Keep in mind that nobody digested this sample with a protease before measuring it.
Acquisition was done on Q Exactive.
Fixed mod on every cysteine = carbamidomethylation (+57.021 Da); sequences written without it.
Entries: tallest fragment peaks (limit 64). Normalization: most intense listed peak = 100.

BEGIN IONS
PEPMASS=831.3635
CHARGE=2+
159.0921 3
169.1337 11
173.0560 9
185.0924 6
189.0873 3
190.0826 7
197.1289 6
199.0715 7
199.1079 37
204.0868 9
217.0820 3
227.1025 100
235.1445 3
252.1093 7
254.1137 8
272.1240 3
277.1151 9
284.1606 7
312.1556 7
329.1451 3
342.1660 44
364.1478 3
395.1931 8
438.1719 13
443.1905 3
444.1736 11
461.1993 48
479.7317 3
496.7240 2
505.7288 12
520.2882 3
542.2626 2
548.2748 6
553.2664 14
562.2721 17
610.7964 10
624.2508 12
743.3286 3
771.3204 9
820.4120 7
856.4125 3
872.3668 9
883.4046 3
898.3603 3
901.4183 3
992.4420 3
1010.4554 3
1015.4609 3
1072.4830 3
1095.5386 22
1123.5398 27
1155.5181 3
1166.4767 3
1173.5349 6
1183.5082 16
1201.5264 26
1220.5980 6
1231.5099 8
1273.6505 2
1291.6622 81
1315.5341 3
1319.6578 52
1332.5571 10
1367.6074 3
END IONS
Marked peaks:
* 461.1993 = y5
* 1201.5264 = b10
* 1183.5082 = b10-H2O
* 438.1719 = int(HNGE)
* 444.1736 = y5-NH3
* 1332.5571 = y12
* 173.0560 = y2-NH3
* 277.1151 = y3
* 254.1137 = int(PSS-H2O)
* 1231.5099 = y11
* 312.1556 = b3-H2O
* 199.0715 = b2-H2O
* 190.0826 = y2
* 1173.5349 = a10
* 1072.4830 = b9
* 364.1478 = y4
* 159.0921 = imm(W)
* 189.0873 = a2
* 443.1905 = y5-H2O
* 1367.6074 = b12-H2O
* 1015.4609 = b8
* 1315.5341 = y12-NH3
* 217.0820 = b2
* 272.1240 = int(PSS)
* 898.3603 = y9
* 883.4046 = b7-H2O
* 901.4183 = b7
* 329.1451 = int(PSSG)
Proposed peptide: ESITFWHNGEPSSGN, probability 99%
Mods: none | Molecular formula: C72H100N20O26 | Theoretical neutral mass: 1660.7118 Da | Error: +0.4 ppm | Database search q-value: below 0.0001 | Stretches of unproven order: E1-S2, F5-W6, G14-N15